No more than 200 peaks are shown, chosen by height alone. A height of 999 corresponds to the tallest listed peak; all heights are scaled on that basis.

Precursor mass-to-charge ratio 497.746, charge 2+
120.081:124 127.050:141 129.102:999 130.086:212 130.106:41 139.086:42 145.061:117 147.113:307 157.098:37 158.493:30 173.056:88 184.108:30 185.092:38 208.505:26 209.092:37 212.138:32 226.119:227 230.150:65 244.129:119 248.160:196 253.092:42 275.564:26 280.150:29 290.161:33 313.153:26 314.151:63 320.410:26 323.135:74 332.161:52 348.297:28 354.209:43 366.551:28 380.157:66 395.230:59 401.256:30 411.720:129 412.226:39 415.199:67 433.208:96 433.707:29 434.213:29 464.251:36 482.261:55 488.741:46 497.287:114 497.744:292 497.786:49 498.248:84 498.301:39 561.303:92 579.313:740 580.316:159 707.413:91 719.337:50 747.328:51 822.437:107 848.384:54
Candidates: {"GDDKPSFTK": "99%"}
Mods: none; Bond coverage: 7 of 8; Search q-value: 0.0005; Residues the ladder does not order: G1-D2
Peak annotations:
120.081  imm(F)
129.102  y1-18
130.086  y1-17
130.106  y1-18 isotope
145.061  a2
147.113  y1
157.098  internal-PS-28
173.056  b2
185.092  internal-PS
230.150  y2-18
244.129  internal-DK
248.160  y2
290.161  y5^2
314.151  internal-PSF-18
332.161  internal-PSF
354.209  y6^2
395.230  y3
411.720  y7^2
412.226  y7^2 isotope
433.208  internal-PSFT
434.213  internal-PSFT isotope
464.251  y4-18
482.261  y4
488.741  prec-18^2
497.744  prec^2
498.248  prec^2 isotope
561.303  y5-18
579.313  y5
580.316  y5 isotope
707.413  y6
719.337  a7
747.328  b7
822.437  y7
848.384  b8

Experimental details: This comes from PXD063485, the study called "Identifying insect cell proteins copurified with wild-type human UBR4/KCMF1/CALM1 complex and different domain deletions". In terms of species, the sample is from Trichoplusia ni. Sample details: strain: High Five cells; material: purified recombinant human UBR4/KCMF1/CALM1 complex with copurified insect proteins; extract: HisTrap affinity and size-exclusion purification. The proteins had been digested by trypsin. MS2 spectra: HCD, acquired on Orbitrap Exploris 480.